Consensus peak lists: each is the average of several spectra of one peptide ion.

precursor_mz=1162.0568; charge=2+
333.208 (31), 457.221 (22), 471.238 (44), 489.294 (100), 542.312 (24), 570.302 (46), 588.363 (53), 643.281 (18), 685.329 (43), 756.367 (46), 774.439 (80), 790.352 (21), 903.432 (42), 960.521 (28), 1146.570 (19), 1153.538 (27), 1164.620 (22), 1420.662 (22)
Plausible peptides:
1) LLDEVDAFC[Carbamidomethyl]NDAWWVGVVSK (0.99)
Calculated monoisotopic mass: 2322.0991 Da
Explained intensity: 91%
Residues the ladder does not order: L1-E4, C9-N10, D11-A12, G16-V17, V18-K20
Peak labels:
  489.294 y5
  774.439 y7
  588.363 y6
  756.367 b7
  570.302 b5
  471.238 b4
  685.329 b6
  903.432 b8
  333.208 y3
  960.521 y8
  1153.538 prec-NH3++
  542.312 a5
  457.221 int LDEV
  1420.662 y12
  1146.570 y10

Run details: The sample originates from Zea mays. Fragment ions were generated by CID.